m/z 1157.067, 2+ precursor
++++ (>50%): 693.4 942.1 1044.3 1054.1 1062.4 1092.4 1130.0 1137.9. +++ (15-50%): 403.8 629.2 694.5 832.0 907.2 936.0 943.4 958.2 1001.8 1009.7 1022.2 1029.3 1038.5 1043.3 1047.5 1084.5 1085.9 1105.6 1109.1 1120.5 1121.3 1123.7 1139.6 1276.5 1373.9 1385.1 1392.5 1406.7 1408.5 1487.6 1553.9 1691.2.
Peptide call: LLGASFFDADLTGSDLTDADLR
Confidence: tentative, 60%
Observed mass: 2312.119 Da
Fragment ions: y20++ (1044.3), y10 (1062.4), y12 (1276.5)

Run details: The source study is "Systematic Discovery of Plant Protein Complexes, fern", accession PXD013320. The sample was taken from Ceratopteris richardii. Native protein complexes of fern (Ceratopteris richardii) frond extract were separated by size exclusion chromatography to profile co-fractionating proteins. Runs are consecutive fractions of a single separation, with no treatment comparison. Experimental condition: run type: fraction series; material: frond extract; extract: native extract, size exclusion chromatography. Digest: trypsin. The mass spectrometer used for acquisition was Orbitrap Fusion. Fragments were measured at unit resolution, so match them within 0.5 m/z.